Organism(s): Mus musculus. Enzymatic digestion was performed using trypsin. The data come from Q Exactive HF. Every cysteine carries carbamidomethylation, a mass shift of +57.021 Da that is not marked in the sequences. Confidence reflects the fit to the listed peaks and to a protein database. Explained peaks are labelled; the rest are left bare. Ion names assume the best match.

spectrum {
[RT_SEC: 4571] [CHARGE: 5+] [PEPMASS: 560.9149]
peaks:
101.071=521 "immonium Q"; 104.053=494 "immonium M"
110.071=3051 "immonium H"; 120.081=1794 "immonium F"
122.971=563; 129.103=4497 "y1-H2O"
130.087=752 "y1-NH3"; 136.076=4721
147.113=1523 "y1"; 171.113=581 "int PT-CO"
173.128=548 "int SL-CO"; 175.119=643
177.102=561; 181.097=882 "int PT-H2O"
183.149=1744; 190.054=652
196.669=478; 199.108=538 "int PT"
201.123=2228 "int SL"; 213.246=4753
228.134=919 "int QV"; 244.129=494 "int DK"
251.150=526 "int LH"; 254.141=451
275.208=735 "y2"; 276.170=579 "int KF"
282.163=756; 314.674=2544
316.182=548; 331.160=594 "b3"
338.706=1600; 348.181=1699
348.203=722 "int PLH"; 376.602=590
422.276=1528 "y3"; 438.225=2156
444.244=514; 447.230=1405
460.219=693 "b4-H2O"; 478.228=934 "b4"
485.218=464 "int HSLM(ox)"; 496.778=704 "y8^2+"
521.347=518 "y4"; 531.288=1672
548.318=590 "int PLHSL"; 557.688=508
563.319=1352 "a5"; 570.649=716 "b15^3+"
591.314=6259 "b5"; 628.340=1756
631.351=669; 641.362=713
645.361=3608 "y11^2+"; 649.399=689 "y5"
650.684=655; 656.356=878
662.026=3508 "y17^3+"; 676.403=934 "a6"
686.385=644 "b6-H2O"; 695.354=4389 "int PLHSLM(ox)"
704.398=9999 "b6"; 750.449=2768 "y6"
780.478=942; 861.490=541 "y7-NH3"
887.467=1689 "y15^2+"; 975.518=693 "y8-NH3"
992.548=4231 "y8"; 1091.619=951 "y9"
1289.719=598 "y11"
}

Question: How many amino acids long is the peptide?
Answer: 24 amino acid residues.

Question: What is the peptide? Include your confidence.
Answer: SDKFLIIPLHSLM(ox)PTVNQTQVFKK
P(correct): 99%

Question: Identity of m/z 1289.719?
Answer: m/z 1289.719, ion y11, the last 11 residues (PTVNQTQVFKK), charge 1+.

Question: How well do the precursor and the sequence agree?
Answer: Calculated m/z: 560.9144; error: +0.9 ppm.